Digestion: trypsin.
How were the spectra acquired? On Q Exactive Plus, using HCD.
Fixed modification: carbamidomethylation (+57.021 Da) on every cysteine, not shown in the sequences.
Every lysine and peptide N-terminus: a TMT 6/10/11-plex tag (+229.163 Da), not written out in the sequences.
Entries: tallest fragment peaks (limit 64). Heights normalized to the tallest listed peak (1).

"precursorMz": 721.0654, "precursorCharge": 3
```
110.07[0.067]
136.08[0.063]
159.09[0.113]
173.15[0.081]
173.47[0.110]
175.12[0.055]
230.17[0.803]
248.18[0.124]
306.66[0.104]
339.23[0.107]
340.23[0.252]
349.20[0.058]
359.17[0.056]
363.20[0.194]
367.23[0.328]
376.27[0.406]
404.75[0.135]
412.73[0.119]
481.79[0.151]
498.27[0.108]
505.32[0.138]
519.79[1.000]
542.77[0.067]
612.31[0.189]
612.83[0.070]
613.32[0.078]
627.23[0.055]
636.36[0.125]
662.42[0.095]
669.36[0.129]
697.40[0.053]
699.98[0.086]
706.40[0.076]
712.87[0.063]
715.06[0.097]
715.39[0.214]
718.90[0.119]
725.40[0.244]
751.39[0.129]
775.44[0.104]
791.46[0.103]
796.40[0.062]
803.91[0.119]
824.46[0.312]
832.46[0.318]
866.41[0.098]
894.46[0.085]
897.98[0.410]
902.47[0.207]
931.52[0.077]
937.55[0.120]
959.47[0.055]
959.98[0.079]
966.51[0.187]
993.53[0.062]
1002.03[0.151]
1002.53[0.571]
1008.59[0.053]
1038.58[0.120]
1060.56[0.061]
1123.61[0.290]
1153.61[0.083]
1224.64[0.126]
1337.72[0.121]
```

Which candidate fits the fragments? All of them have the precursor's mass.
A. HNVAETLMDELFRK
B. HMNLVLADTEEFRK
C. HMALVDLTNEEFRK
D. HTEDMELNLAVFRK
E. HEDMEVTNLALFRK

Choice B, HMNLVLADTEEFRK. How many b and y ions does each candidate match? 4 for A, 24 for B, 10 for C, 4 for D and 4 for E.

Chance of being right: 99%
Peak identities: H immonium at 110.07, tag ion at 230.17, b3^2 at 306.66, a1 at 339.23, y3^2 at 340.23, int MNL at 359.17, b4^2 at 363.20, b1 at 367.23, y1 at 376.27, y4^2 at 404.75, b5^2 at 412.73, b2 at 498.27, y6^2 at 519.79, b3 at 612.31, b9^2 at 612.83, b9^2 M+1 at 613.32, y3-NH3 at 662.42, y9^2 at 669.36, a4 at 697.40, precursor-H2O^3 at 715.06, precursor-NH3^3 at 715.39, y10^2 at 718.90, b4 at 725.40, y11^2 at 775.44, y4-NH3 at 791.46, b5 at 824.46, y12^2 at 832.46, y13^2 at 897.98, b6 at 937.55, b7 at 1008.59, y6 at 1038.58, b8 at 1123.61, y7 at 1153.61, y9 at 1337.72